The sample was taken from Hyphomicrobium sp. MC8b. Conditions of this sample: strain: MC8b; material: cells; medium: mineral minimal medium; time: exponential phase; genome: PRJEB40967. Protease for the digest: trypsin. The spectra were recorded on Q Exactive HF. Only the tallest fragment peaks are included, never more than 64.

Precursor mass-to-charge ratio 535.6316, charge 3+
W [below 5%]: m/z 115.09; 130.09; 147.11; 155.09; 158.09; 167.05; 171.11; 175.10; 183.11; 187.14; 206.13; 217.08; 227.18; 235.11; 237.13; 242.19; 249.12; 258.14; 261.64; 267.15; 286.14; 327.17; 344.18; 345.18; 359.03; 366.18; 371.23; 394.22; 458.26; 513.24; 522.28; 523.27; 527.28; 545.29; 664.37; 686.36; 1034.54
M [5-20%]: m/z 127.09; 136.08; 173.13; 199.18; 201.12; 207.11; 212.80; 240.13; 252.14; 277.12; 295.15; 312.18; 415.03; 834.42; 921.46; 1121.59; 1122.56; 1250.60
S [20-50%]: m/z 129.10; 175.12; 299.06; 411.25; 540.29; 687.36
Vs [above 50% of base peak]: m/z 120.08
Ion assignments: 175.12 = y1+ | 312.18 = y2+ | 411.25 = y3+ | 206.13 = y3++ | 540.29 = y4+ | 687.36 = y5+ | 344.18 = y5++ | 834.42 = y6+ | 921.46 = y7+ | 1034.54 = y8+ | 1121.59 = y9+ | 1250.60 = y10+ | 227.18 = b2+ | 158.09 = y1-NH3+ | 295.15 = y2-NH3+ | 394.22 = y3-NH3+ | 522.28 = y4-H2O+ | 523.27 = y4-NH3+ | 261.64 = y4-H2O++ | 199.18 = a2+ | 173.13 = int(SL-CO) | 183.11 = int(SL-H2O) | 201.12 = int(SL) | 207.11 = int(SF-CO) | 217.08 = int(ES) | 235.11 = int(SF) | 237.13 = int(VH) | 240.13 = int(KE-H2O) | 242.19 = int(LK) | 249.12 = int(FE-CO) | 258.14 = int(KE) | 277.12 = int(FE) | 327.17 = int(KES-H2O) | 345.18 = int(KES) | 366.18 = int(EVH) | 371.23 = int(LKE) | 458.26 = int(LKES) | 513.24 = int(FEVH) | 120.08 = Imm-F
Sequence: ILKESLSFFEVHR, 99%
PTMs: none; Elemental formula: C75H117N19O20; Calculated mass: 1603.8722 Da; Mass error: +0.5 ppm; Explained intensity: 75%; Bonds covered: 11 of 12; Observed mass: 1603.873 Da; Order not shown by the fragments: none